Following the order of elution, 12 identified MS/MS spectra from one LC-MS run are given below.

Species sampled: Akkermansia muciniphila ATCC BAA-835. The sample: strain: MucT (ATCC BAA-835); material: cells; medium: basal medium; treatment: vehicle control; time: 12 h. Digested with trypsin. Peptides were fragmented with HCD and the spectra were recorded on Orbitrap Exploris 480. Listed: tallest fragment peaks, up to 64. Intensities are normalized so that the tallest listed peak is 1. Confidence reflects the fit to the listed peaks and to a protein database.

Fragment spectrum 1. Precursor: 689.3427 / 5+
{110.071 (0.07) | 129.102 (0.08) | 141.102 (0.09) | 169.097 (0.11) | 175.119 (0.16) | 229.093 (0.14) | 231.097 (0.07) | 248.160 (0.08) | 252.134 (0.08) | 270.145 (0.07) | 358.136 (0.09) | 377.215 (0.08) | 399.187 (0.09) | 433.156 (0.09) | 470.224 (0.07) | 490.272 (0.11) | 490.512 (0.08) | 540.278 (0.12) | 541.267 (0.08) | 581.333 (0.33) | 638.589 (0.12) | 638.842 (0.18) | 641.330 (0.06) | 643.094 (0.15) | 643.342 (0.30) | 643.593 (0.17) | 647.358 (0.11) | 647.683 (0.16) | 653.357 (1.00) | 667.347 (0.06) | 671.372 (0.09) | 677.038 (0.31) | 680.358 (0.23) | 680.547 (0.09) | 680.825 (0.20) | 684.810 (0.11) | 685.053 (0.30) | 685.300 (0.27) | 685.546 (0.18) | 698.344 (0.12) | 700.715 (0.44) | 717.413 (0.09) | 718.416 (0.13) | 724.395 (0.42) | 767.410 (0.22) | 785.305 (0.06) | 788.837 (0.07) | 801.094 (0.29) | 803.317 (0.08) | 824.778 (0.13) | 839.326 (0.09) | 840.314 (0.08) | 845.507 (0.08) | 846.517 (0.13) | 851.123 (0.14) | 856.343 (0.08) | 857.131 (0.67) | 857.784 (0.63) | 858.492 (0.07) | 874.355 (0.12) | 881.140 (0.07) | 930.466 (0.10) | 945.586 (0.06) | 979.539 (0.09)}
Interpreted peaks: y1 = 175.12 | y19^2 = 979.54 | y19^3 = 653.36 | y20^3 = 677.04 | y21^3 = 700.72 | y22^3 = 724.40 | y23^3 = 767.41 | y24^3 = 801.09 | y25^3 = 824.78 | y26^3 = 857.13 | b2 = 229.09 | b3 = 358.14 | b7 = 803.32 | b8 = 874.36 | b7-18 = 785.31 | b8-18 = 856.34 | int(AP-28) = 141.10 | int(AP) = 169.10 | int(ET) = 231.10 | int(TAP-18) = 252.13 | int(TAP) = 270.15 | int(PATE) = 399.19 | int(PATEA) = 470.22 | int(PATEAA) = 541.27
Match: NNETENTAPATEAAAPAQAQQPATGGRGPRGPRR (prob. 90%)
Calculated monoisotopic mass: 3441.6846 Da
Explained intensity: 47%
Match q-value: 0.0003
From protein: Small ribosomal subunit protein uS5 (rpsE, A0A2N8I790)
Protein positions: 2-35
Species: Akkermansia muciniphila

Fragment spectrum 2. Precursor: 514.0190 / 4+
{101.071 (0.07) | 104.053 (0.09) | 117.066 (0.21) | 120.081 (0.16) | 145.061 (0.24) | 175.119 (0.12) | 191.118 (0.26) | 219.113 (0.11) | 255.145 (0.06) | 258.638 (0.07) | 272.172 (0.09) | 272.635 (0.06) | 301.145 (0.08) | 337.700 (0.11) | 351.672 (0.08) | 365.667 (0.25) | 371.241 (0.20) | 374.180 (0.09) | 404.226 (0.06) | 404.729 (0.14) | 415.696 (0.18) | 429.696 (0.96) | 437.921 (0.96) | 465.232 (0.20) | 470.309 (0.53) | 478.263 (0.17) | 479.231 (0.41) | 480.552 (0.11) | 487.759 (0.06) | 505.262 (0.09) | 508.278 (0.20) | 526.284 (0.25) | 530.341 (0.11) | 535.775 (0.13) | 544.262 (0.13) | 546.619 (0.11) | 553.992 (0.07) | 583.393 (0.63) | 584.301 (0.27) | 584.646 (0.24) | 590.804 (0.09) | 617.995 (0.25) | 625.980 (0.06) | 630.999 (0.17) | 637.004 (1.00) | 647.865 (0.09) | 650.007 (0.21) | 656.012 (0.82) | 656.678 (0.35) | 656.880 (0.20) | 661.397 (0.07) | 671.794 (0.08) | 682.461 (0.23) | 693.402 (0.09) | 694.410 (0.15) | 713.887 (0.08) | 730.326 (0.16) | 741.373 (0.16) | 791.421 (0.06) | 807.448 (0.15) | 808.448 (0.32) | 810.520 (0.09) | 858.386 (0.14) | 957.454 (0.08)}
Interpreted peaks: y1 = 175.12 | y9^2 = 526.28 | y10^2 = 590.80 | y13^2 = 741.37 | y14^3 = 546.62 | y16^3 = 618.00 | y17^3 = 637.00 | y18^3 = 656.01 | b2 = 145.06 | a2 = 117.07 | imm(Q) = 101.07 | imm(M) = 104.05 | imm(F) = 120.08
Match: SGGTIRPGFEGGQMPLHRR (prob. 90%)
Calculated monoisotopic mass: 2052.0436 Da
Explained intensity: 26%
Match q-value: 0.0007
From protein: Large ribosomal subunit protein uL15 (rplO, B2UQM8)
Protein positions: 43-61
Species: Akkermansia muciniphila
Likely co-fragmented peptide: SRYHGEQVLVVPR/3 at m/z 513.95, with y2 = 272.17 | y3 = 371.24 | y4 = 470.31 | b4 = 544.26 | y5 = 583.39 | y6 = 682.46 | b6 = 730.33 | y7 = 810.52 | b7 = 858.39 | b8 = 957.45

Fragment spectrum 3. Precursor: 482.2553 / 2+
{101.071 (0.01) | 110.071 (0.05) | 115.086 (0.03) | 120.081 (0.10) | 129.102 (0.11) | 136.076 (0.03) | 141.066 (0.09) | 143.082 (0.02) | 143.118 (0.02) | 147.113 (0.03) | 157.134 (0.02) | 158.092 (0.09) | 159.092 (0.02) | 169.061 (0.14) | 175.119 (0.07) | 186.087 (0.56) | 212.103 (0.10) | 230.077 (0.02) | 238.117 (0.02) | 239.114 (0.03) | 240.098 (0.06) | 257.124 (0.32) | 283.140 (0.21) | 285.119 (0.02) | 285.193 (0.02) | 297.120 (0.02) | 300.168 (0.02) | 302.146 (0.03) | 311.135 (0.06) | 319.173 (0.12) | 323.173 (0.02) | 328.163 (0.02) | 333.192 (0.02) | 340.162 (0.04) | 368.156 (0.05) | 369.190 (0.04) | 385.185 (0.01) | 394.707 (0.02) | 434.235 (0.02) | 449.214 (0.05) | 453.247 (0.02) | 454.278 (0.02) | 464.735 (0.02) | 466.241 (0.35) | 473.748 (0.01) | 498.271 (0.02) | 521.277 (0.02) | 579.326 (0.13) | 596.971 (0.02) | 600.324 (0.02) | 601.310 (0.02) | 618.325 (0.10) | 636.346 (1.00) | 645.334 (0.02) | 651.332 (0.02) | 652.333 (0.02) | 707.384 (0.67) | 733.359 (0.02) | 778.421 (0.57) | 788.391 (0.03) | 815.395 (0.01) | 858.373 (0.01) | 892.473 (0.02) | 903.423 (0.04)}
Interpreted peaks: y1 = 175.12 | y3 = 319.17 | y4 = 466.24 | y5 = 579.33 | y6 = 636.35 | y7 = 707.38 | y8 = 778.42 | b2 = 186.09 | b3 = 257.12 | b4 = 328.16 | b5 = 385.19 | b6 = 498.27 | b7 = 645.33 | y3-17 = 302.15 | y4-17 = 449.21 | b2-17 = 169.06 | b3-18 = 239.11 | b3-17 = 240.10 | b4-17 = 311.14 | b5-17 = 368.16 | a2 = 158.09 | a4 = 300.17 | int(AA-28) = 115.09 | int(AA) = 143.08 | imm(F) = 120.08
Match: ANAAGLFGSR (prob. 99%)
Calculated monoisotopic mass: 962.4934 Da
Explained intensity: 77%
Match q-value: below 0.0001
From protein: LPS biosynthesis protein-like protein (Amuc_1750, B2UML2)
Protein positions: 148-157
Species: Akkermansia muciniphila

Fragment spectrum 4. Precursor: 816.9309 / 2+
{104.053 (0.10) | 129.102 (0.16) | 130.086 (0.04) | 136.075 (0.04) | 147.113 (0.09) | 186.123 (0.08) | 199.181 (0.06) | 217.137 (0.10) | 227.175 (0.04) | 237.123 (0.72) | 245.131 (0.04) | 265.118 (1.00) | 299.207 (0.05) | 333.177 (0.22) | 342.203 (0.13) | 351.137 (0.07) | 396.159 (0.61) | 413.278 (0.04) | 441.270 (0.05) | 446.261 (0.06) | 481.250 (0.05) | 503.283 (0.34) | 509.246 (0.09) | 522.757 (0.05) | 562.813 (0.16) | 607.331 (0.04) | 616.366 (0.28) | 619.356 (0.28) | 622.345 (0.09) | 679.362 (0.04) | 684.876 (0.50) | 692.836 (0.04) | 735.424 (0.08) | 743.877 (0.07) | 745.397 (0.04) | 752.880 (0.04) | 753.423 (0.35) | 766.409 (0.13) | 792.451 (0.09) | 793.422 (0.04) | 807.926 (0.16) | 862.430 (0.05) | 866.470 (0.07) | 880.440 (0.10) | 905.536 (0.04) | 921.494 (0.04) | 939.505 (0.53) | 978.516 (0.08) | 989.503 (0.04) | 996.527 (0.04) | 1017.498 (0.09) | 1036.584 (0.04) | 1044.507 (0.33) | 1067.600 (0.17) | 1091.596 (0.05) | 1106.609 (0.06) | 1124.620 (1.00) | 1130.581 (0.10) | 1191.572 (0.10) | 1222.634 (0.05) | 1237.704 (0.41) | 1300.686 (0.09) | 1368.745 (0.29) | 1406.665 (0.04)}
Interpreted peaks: y1 = 147.11 | y3 = 333.18 | y4 = 446.26 | y5 = 503.28 | y6 = 616.37 | y7 = 753.42 | y8 = 939.51 | y9 = 1067.60 | y10 = 1124.62 | y10^2 = 562.81 | y11 = 1237.70 | y11^2 = 619.36 | y12 = 1368.75 | y12^2 = 684.88 | y13^2 = 766.41 | b2 = 265.12 | b3 = 396.16 | b4 = 509.25 | b7 = 880.44 | b8 = 1017.50 | b9 = 1130.58 | b11 = 1300.69 | b12^2 = 679.36 | b13^2 = 743.88 | y1-18 = 129.10 | y1-17 = 130.09 | y8-18 = 921.49 | y10-18 = 1106.61 | b7-18 = 862.43 | a2 = 237.12 | a4 = 481.25 | a8 = 989.50 | p-18^2 = 807.93 | int(GK) = 186.12 | int(MI-28) = 217.14 | int(MI) = 245.13 | int(IGK) = 299.21 | imm(M) = 104.05 | imm(Y) = 136.08
Match: TYMIGKWHLGLGEK (prob. 99%)
Calculated monoisotopic mass: 1631.8494 Da
Explained intensity: 83%
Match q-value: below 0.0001
From protein: Sulfatase (Amuc_0121, B2ULS2)
Protein positions: 126-139
Species: Akkermansia muciniphila
Likely co-fragmented peptide: IIDVFPSDQQSQVR/2 at m/z 816.43, with b2 = 227.18 | b3 = 342.20 | b4 = 441.27 | y6 = 745.40 | y9 = 1044.51 | y10 = 1191.57

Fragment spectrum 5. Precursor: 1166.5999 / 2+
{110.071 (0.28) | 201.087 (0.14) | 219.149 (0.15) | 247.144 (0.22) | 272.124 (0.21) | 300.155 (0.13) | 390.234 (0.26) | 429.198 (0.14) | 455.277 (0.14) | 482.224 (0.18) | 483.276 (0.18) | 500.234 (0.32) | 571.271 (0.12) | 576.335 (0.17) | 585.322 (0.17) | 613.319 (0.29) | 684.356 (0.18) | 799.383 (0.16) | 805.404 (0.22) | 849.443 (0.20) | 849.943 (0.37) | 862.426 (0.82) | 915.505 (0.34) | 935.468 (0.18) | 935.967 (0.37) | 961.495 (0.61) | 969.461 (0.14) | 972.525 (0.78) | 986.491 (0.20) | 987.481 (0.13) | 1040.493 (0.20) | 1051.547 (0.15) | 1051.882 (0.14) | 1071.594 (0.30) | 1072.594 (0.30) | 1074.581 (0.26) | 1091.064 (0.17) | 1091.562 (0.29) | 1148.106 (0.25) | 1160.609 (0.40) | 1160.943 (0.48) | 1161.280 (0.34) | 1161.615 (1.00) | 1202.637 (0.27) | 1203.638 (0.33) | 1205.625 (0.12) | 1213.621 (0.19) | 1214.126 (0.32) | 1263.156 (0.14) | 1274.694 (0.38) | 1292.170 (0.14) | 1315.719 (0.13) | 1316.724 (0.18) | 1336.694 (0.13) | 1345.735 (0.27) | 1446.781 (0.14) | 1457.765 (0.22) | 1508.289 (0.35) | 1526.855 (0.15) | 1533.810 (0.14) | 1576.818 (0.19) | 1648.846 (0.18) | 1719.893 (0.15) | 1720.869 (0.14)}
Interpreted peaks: y4 = 390.23 | y6 = 576.34 | y9 = 805.40 | y10 = 862.43 | y11 = 961.50 | y12 = 1074.58 | y13 = 1161.62 | y14 = 1274.69 | y15 = 1345.74 | y16 = 1446.78 | y17 = 1533.81 | y18 = 1648.85 | b3 = 300.16 | b4 = 429.20 | b5 = 500.23 | b6 = 613.32 | b7 = 684.36 | b8 = 799.38 | b5-18 = 482.22 | b10-18 = 969.46 | b11-18 = 1040.49 | a6 = 585.32 | int(AEA) = 272.12
Match: EVAEALADSTAISIVGGGDSVTAAK (prob. 99%)
Calculated monoisotopic mass: 2331.1805 Da
Explained intensity: 40%
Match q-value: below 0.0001
From protein: Phosphoglycerate kinase (pgk, B2UKW8)
Protein positions: 338-362
Species: Akkermansia muciniphila
Likely co-fragmented peptide: VFVHTNKNFRLPEDGDTPIIMVGPGTGIAPFR/3 at m/z 1165.95, with b2 = 247.14 | y9 = 915.51 | y10 = 972.53 | y11 = 1071.59 | y12 = 1202.64 | y13 = 1315.72

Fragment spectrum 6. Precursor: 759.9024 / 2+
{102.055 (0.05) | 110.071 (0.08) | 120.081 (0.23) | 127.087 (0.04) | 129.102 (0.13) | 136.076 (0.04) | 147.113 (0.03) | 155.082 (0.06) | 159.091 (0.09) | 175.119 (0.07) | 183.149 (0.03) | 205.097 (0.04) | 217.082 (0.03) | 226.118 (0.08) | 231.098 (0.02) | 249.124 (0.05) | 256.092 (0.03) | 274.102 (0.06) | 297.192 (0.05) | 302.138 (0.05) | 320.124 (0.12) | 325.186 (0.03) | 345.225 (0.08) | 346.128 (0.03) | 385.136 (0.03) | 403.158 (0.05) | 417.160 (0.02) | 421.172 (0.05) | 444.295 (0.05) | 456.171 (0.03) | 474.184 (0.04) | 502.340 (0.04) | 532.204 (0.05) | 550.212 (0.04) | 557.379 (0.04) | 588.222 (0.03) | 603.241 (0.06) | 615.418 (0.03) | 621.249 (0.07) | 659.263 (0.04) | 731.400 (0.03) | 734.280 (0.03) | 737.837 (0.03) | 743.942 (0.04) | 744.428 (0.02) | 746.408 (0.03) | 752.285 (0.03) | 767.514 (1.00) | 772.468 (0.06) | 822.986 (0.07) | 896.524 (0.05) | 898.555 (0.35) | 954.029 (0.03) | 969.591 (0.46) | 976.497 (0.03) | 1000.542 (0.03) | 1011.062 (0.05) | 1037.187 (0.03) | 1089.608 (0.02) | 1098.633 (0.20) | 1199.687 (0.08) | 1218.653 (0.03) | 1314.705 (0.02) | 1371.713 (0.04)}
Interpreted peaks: y1 = 175.12 | y3 = 345.23 | y4 = 444.30 | y5 = 557.38 | y7 = 767.51 | y8 = 898.56 | y9 = 969.59 | y10 = 1098.63 | y11 = 1199.69 | y12 = 1314.71 | b2 = 205.10 | b3 = 320.12 | b4 = 421.17 | b5 = 550.21 | b6 = 621.25 | b7 = 752.29 | b4-18 = 403.16 | b5-18 = 532.20 | b6-18 = 603.24 | b7-18 = 734.28 | int(DT) = 217.08 | int(TE) = 231.10 | int(GDT-18) = 256.09 | int(GDT) = 274.10 | int(DTEA) = 417.16 | imm(E) = 102.06 | imm(F) = 120.08
Match: FGDTEAMPLLVAVR (prob. 99%)
Calculated monoisotopic mass: 1517.7912 Da
Explained intensity: 67%
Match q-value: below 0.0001
From protein: Pyruvate, phosphate dikinase (Amuc_1974, B2UNS1)
Protein positions: 95-108
Species: Akkermansia muciniphila

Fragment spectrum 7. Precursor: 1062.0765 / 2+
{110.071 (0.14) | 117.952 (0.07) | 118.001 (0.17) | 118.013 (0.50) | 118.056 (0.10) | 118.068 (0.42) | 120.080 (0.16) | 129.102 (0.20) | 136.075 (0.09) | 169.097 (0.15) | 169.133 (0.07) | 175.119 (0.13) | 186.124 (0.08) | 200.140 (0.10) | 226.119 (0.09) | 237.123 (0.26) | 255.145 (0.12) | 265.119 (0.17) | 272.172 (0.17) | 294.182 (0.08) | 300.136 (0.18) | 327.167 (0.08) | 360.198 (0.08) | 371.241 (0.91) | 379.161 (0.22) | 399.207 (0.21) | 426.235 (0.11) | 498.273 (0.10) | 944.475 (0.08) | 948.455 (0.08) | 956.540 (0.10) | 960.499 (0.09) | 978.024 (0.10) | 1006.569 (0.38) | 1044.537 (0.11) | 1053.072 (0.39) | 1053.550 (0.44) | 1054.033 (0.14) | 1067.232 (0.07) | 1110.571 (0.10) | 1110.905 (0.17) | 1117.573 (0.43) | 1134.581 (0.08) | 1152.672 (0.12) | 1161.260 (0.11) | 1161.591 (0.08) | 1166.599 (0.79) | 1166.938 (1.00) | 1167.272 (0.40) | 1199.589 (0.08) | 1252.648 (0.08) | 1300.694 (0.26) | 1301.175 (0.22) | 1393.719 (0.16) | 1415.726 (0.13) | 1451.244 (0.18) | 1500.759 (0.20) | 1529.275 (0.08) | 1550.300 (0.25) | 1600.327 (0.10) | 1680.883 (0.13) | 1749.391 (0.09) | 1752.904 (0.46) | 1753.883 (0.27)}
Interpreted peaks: y1 = 175.12 | y2 = 272.17 | y3 = 371.24 | y10 = 1117.57 | y18^2 = 978.02 | b2 = 169.10 | b4 = 327.17 | b5 = 426.24 | b10 = 1006.57 | b17 = 1752.90 | y2-17 = 255.15 | y15-17 = 1680.88 | p-18^2 = 1053.07 | imm(F) = 120.08
Match: APSAVPLRVDFAGGWLDVPR (prob. 90%)
Calculated monoisotopic mass: 2122.1324 Da
Explained intensity: 28%
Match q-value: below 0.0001
From protein: Cytidyltransferase-related domain protein (Amuc_1591, B2ULM4)
Protein positions: 140-159
Species: Akkermansia muciniphila

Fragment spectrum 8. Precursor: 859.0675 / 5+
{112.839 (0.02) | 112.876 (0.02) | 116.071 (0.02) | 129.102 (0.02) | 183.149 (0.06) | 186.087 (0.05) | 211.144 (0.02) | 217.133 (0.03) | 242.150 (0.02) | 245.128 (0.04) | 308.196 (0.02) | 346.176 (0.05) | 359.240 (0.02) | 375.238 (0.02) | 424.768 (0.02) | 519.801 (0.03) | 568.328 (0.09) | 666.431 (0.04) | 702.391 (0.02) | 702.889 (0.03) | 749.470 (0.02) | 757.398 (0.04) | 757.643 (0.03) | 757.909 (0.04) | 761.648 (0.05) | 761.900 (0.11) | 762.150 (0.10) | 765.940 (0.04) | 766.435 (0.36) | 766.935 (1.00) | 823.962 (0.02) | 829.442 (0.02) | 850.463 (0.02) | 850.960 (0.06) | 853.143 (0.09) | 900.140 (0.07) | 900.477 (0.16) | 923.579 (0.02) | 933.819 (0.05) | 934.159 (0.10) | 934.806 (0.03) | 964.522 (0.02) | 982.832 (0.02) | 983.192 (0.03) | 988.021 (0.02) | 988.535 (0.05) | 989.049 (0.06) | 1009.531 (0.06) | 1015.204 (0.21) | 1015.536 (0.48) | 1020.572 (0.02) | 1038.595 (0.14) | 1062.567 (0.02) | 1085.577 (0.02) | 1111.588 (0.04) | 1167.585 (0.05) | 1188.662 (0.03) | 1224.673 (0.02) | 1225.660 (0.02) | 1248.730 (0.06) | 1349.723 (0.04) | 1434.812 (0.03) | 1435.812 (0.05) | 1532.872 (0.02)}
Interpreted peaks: y3 = 359.24 | y9 = 1062.57 | y17^2 = 988.02 | y24^2 = 1349.72 | y24^3 = 900.14 | y25^3 = 933.82 | y26^3 = 982.83 | y27^3 = 1015.20 | b6 = 666.43 | b9 = 923.58 | b10 = 1038.60 | b10^2 = 519.80 | b11^2 = 568.33 | b12 = 1248.73 | b7-18 = 749.47 | b7-18^2 = 375.24 | b8-18^2 = 424.77 | b10-18 = 1020.57 | y24^3+i = 900.48 | y25^3+i = 934.16 | y27^3+i = 1015.54
Match: LRPVTVTVGDPIPFTPAELNAKGKDAYQHLTDKIMDAIR (prob. 90%)
Calculated monoisotopic mass: 4290.2835 Da
Explained intensity: 36%
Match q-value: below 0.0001
From protein: Phospholipid/glycerol acyltransferase (Amuc_0595, B2UPF5)
Protein positions: 160-198
Species: Akkermansia muciniphila

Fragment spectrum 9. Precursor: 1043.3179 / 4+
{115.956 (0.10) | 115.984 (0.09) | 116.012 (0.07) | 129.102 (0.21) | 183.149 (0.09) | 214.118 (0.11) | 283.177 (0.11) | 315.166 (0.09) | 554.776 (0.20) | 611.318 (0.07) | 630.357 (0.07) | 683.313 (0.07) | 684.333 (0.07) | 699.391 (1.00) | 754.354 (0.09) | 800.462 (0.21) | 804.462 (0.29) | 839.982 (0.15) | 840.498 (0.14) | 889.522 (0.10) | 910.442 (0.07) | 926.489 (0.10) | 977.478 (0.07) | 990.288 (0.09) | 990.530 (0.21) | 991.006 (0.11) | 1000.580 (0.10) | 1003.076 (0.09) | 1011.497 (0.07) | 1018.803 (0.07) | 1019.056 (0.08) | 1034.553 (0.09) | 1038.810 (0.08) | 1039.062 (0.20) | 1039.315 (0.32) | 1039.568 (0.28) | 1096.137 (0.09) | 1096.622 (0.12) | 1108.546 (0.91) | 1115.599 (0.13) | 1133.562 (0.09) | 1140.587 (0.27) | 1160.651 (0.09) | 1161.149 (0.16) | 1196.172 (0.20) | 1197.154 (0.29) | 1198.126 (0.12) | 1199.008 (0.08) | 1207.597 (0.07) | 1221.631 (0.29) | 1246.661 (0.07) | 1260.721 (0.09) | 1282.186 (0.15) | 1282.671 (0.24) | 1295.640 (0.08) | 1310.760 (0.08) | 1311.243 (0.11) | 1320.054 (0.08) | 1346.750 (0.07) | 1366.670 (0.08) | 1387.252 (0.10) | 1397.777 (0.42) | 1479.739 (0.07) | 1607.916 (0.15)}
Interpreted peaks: y5 = 630.36 | y7 = 800.46 | y9 = 1000.58 | y10 = 1115.60 | y13 = 1397.78 | y13^2 = 699.39 | y15 = 1607.92 | y15^2 = 804.46 | y16^2 = 839.98 | y17^2 = 889.52 | y19^2 = 1003.08 | y21^2 = 1096.14 | y22^2 = 1160.65 | y23^2 = 1196.17 | y25^2 = 1310.76 | b2 = 214.12 | b3 = 315.17 | b11 = 1295.64 | b12 = 1366.67 | b13 = 1479.74 | b21^2 = 1140.59 | b23^2 = 1246.66 | b24^2 = 1282.19 | b26^2 = 1387.25 | p-18^4 = 1038.81 | p-17^4 = 1039.06 | int(PGK) = 283.18 | p-17^4+i = 1039.32 | p-17^4+2i = 1039.57 | y22^2+i = 1161.15
Match: VNTFDQYAKDIALATKAESVNIVAPIPGKDTVGIEIVNR (prob. 99%)
Calculated monoisotopic mass: 4169.2372 Da
Explained intensity: 53%
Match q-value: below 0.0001
From protein: Cell divisionFtsK/SpoIIIE (Amuc_2076, B2UPB4)
Protein positions: 371-409
Species: Akkermansia muciniphila

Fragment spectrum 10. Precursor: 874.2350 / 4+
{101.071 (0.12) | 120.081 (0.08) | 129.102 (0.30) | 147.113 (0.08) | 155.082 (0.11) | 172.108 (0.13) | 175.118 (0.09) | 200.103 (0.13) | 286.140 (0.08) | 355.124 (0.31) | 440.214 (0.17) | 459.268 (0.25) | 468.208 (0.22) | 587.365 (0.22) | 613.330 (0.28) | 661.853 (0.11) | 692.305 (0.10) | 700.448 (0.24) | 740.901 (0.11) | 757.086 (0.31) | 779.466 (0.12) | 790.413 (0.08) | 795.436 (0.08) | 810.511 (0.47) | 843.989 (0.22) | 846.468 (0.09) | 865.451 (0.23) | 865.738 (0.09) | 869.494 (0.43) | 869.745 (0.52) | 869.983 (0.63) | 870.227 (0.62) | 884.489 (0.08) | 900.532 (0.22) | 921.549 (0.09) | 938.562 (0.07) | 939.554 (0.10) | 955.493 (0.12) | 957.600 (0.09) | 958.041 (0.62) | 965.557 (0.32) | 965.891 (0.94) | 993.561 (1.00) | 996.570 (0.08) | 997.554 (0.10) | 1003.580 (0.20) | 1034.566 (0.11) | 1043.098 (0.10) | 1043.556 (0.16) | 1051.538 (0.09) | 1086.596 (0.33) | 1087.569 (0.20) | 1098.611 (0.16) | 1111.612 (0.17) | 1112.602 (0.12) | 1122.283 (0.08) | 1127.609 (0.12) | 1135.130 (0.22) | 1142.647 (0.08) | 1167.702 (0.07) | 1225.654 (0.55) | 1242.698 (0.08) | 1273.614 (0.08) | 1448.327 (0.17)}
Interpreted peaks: y1 = 175.12 | y4 = 459.27 | y5 = 587.37 | y6 = 700.45 | y14^2 = 779.47 | y15^2 = 843.99 | y16^2 = 900.53 | y17^2 = 958.04 | y18^2 = 993.56 | y19^2 = 1086.60 | y20^2 = 1135.13 | y20^3 = 757.09 | y29^3 = 1098.61 | y30^3 = 1127.61 | b10 = 1111.61 | b11 = 1225.65 | b11^2 = 613.33 | b12^2 = 661.85 | b14^2 = 790.41 | b23^3 = 865.45 | p-17^4 = 869.98 | imm(Q) = 101.07 | imm(F) = 120.08 | p-17^4+i = 870.23
Match: ISLGVRQLEDNPWADIESRFPIGTVIKGQVR (prob. 90%)
Calculated monoisotopic mass: 3492.8841 Da
Explained intensity: 50%
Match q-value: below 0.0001
From protein: 30S ribosomal protein S1 (Amuc_0247, B2UME1)
Protein positions: 336-366
Species: Akkermansia muciniphila

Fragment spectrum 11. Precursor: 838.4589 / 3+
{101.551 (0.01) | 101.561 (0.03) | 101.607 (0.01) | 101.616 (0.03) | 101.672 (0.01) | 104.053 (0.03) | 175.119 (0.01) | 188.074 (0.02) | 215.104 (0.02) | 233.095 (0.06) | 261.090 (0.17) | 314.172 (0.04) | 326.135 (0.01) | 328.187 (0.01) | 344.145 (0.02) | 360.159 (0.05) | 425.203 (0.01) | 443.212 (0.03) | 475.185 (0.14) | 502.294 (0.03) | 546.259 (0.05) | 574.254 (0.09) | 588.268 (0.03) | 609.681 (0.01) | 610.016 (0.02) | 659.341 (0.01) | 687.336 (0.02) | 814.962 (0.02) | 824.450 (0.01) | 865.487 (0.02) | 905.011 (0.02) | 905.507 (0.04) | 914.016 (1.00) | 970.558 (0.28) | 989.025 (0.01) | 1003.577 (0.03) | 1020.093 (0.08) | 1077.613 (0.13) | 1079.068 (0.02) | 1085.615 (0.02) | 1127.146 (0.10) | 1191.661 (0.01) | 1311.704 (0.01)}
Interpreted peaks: y1 = 175.12 | y10 = 1003.58 | y10^2 = 502.29 | y16^2 = 814.96 | y17^2 = 865.49 | y18^2 = 914.02 | y19^2 = 970.56 | y20^2 = 1020.09 | y21^2 = 1077.61 | y22^2 = 1127.15 | y23^2 = 1191.66 | b2 = 261.09 | b3 = 360.16 | b4 = 475.19 | b5 = 574.25 | b6 = 687.34 | y18-18^2 = 905.01 | y18-17^2 = 905.51 | a2 = 233.10 | a5 = 546.26 | a6 = 659.34 | int(VD) = 215.10 | int(VDV) = 314.17 | int(EVD-18) = 326.14 | int(DVI) = 328.19 | int(EVD) = 344.15 | int(EVDV) = 443.21 | imm(M) = 104.05
Match: MEVDVIPTGNLLIDRALGVGGFAR (prob. 90%)
Calculated monoisotopic mass: 2512.3472 Da
Explained intensity: 91%
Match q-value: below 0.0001
From protein: Protein RecA (recA, B2UPW5)
Protein positions: 47-70
Species: Akkermansia muciniphila

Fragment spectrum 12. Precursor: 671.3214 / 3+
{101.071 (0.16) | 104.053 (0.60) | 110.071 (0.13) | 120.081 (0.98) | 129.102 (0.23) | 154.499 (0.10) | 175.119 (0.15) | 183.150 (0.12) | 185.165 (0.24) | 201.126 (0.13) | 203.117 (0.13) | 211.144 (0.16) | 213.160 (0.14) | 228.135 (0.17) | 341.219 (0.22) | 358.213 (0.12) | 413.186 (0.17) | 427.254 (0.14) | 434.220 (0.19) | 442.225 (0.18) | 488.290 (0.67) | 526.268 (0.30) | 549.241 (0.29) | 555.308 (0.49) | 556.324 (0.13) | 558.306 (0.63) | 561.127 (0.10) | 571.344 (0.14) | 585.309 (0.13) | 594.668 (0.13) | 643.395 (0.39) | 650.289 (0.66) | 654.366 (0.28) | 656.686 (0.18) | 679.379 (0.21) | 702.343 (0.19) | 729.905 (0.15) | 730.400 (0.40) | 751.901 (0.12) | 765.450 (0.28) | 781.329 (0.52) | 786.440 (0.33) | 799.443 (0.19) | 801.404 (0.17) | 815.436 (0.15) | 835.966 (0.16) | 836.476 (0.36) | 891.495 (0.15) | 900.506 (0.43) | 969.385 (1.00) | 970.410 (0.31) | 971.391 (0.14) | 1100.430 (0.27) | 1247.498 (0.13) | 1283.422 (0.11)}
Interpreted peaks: y1 = 175.12 | y3 = 434.22 | y4 = 549.24 | y5 = 650.29 | y6 = 781.33 | y8 = 969.39 | y9 = 1100.43 | y10 = 1247.50 | b4 = 442.23 | b5 = 555.31 | b7 = 765.45 | a1 = 101.07 | int(PIF) = 358.21 | int(AELL) = 427.25 | imm(M) = 104.05 | imm(F) = 120.08
Match: QAELLPIFMGMMTDMQR (prob. 99%)
Calculated monoisotopic mass: 2010.9399 Da
Explained intensity: 42%
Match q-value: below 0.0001
From protein: Mucin-associated surface protein (MASP) (Amuc_0866, B2UQG4)
Protein positions: 120-136
Species: Akkermansia muciniphila